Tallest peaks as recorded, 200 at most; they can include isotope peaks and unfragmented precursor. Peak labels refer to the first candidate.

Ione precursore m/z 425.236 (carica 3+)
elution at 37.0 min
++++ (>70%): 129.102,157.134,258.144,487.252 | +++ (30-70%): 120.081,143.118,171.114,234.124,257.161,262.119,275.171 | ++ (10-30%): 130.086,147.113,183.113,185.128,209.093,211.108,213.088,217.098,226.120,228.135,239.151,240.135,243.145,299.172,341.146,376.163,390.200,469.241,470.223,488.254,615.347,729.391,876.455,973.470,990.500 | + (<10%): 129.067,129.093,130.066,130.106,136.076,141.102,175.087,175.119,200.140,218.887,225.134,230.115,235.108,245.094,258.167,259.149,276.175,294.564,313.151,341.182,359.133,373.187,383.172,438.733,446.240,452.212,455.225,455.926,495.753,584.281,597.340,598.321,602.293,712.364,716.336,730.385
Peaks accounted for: 120.081 Imm-F | 129.102 y1-H2O | 130.086 y1-NH3 | 130.106 y1-H2O 13C | 143.118 a2 | 147.113 y1 | 157.134 internal AI-CO | 171.114 b2 | 185.128 internal AI | 200.140 internal IN-CO | 213.088 internal PD | 228.135 internal IN | 234.124 internal NF-CO | 243.145 internal NK | 257.161 y2-H2O | 258.144 y2-NH3 | 258.167 y2-H2O 13C | 259.149 y2-NH3 13C | 262.119 internal NF | 275.171 y2 | 276.175 y2 13C | 299.172 y5-H2O^2 | 341.146 internal PDQ | 341.182 internal KPD | 376.163 internal NFN | 390.200 y3 | 438.733 y7^2 | 446.240 internal AINF | 455.225 internal NKPD | 469.241 y4-H2O | 470.223 y4-NH3 | 487.252 y4 | 488.254 y4 13C | 495.753 y8^2 | 597.340 y5-H2O | 598.321 y5-NH3 | 615.347 y5 | 712.364 y6-NH3 | 729.391 y6 | 876.455 y7 | 973.470 y8-NH3 | 990.500 y8
Top candidate: VAINFNKPDQK
How sure: 0.99
PTMs: none
Molecular formula: C57H92N16O17
Monoisotopic mass: 1272.6826 Da
Share of listed intensity explained: 84%
Backbone bonds with an ion: 9 of 10
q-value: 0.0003
Source protein: Carbamate kinase (arcC, Q73JT3)
Position in protein: 235-245
Measured neutral mass: 1272.686 Da

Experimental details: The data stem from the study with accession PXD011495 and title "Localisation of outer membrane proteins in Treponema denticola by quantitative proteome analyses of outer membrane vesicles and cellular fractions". The analysed material came from Treponema denticola ATCC 35405. SDS-PAGE for 6 min, in-gel trypsin digestion, Orbitrap (Q Exactive) LC-MS/MS, label-free quantification with MaxQuant. Sample conditions: strain: ATCC 35405. Digestion protease: trypsin. The instrument was Q Exactive, and the fragmentation method was HCD.